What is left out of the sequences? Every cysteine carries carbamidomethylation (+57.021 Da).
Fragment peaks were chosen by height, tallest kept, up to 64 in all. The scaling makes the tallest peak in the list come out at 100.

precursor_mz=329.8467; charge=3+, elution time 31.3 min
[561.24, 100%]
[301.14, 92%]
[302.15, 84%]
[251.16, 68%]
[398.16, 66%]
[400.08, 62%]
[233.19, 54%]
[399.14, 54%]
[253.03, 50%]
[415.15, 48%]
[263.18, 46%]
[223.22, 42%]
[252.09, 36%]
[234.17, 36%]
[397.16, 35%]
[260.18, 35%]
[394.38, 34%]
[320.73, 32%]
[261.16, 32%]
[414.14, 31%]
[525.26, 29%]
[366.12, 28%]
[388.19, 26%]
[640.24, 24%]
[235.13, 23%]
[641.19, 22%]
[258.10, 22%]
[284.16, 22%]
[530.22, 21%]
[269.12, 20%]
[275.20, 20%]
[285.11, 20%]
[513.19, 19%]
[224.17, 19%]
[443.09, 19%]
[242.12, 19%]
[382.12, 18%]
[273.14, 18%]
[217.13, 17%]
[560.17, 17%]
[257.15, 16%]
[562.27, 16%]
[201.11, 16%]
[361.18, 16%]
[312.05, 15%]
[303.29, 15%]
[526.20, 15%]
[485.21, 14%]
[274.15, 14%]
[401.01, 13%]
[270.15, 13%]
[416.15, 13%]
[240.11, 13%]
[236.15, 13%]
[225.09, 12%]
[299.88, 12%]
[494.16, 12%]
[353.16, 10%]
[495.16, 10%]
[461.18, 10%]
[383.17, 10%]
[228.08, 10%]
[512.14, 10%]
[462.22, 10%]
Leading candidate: SLFDHLQK
Chance of being right: 0.90
Elemental formula: C45H70N12O13
Monoisotopic mass: 986.5185 Da
Error: -0.3 ppm
Intensity explained: 13%
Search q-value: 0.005
Protein: Uncharacterized ABC transporter ATP-binding protein YwjA (ywjA, P45861)
Position in protein: 92-99
Order not shown by the fragments: S1-L2, Q7-K8
Fragment ions:
y2 275.20
y3 388.19
y4 525.26
y4++ 263.18
y5 640.24
y5++ 320.73
y6++ 394.38
b2 201.11

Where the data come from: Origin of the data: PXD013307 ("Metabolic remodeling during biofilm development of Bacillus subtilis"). The sample analysed here came from Bacillus subtilis subsp. subtilis NCIB 3610 = ATCC 6051 = DSM 10. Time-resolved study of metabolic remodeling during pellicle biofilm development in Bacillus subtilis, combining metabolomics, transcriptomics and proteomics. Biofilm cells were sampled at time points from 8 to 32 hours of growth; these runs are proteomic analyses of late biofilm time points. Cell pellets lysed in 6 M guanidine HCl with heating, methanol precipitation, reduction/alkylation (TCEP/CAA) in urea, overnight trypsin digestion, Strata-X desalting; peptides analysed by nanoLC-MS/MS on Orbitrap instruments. The sample: strain: NCIB 3610; material: pellicle biofilm cells; time: 28 h. The enzyme used for digestion was trypsin. The method of fragmentation was HCD. Low-resolution MS/MS; allow 0.5 m/z on fragment masses.